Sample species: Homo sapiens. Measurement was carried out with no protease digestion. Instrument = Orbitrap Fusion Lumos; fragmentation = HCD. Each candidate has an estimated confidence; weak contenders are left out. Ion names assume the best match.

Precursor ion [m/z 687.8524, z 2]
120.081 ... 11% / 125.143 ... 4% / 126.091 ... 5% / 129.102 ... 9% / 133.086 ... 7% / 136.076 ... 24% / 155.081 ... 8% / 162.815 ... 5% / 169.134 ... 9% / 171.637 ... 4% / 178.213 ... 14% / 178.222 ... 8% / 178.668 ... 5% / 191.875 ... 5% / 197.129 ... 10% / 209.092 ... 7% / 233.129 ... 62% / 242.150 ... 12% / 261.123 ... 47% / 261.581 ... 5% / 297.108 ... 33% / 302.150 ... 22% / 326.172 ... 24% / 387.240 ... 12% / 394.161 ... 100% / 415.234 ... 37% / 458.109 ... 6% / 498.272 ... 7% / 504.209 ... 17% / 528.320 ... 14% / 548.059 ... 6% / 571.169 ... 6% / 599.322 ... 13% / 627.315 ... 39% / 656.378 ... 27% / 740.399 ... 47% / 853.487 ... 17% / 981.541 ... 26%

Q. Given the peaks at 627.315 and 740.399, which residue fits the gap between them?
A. Gap: 113.084 | Match: leucine or isoleucine (L/I) | Residue mass: 113.084

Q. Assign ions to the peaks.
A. 394.16: y3+, 155.08: b2+, 302.15: b3+, 498.27: b5+, 627.32: b6+, 740.40: b7+, 853.49: b8+, 981.54: b9+, 504.21: y4-H2O+, 599.32: a6+, 169.13: internal PV-CO, 197.13: internal PV, 242.15: internal LQ, 326.17: internal PVE, 120.08: imm(F)

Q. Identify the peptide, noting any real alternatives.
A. GPFPVELLQDIM(+15.99), secure

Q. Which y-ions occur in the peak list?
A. y3.